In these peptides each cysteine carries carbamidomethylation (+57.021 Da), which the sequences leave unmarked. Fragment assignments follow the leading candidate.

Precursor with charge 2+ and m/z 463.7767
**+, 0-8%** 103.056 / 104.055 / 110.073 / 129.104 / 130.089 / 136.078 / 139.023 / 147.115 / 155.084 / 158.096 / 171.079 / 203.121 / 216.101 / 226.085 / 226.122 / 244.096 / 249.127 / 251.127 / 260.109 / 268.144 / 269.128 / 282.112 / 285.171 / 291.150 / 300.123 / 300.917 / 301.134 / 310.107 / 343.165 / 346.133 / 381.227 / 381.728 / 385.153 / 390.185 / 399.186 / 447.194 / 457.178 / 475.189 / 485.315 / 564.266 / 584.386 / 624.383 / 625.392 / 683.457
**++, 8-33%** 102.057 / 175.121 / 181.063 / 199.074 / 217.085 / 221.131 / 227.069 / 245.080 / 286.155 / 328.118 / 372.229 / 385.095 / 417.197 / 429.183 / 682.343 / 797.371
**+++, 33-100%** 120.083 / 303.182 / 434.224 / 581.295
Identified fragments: {"147.115": "y1", "372.229": "y3", "485.315": "y4", "584.386": "y5", "683.457": "y6", "244.096": "b2", "343.165": "b3", "129.104": "y1-H2O", "130.089": "y1-NH3", "226.085": "b2-H2O", "227.069": "b2-NH3", "216.101": "a2", "102.057": "E immonium"}
Suggested sequence: NEVVIPQK
Estimated confidence: 0.90
Modified residues: none; Elemental formula: C41H71N11O13; Calculated monoisotopic mass: 925.5233 Da; Error: +16.8 ppm; Bond coverage: 5 of 7; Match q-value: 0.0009; Order taken from the database: N1-E2, P6-Q7

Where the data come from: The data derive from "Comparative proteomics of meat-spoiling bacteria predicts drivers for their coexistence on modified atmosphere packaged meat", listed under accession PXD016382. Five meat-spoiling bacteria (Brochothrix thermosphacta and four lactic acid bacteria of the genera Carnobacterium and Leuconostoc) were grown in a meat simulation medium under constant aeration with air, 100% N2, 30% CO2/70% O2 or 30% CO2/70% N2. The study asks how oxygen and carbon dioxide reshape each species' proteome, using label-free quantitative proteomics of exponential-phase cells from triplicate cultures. Conditions of this sample: material: bacterial cells; medium: meat simulation medium; time: exponential growth phase. Proteins were digested with trypsin. Instrument: Q Exactive HF-X (fragmentation by HCD).